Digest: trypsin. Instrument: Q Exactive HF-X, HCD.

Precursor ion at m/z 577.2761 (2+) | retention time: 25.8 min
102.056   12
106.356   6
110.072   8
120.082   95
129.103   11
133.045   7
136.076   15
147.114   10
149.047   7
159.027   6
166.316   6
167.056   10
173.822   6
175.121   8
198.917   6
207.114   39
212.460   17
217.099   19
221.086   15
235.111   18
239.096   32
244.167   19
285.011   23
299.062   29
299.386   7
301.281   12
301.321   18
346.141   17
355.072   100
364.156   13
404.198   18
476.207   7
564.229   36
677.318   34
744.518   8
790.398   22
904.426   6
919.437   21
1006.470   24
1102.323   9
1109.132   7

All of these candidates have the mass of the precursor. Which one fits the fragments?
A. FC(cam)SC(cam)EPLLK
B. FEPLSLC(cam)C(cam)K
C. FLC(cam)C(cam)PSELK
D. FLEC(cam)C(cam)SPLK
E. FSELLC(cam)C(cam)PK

E. A count of matched b and y ions gives 2 for A, 2 for B, 2 for C, 2 for D and 10 for E.

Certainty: 0.99
Assignments:
147.114 → y1
244.167 → y2
404.198 → y3
564.229 → y4
677.318 → y5
790.398 → y6
919.437 → y7
1006.470 → y8
235.111 → b2
364.156 → b3
129.103 → y1-H2O
217.099 → b2-H2O
346.141 → b3-H2O
207.114 → a2
102.056 → imm E
120.082 → imm F
133.045 → imm C(cam)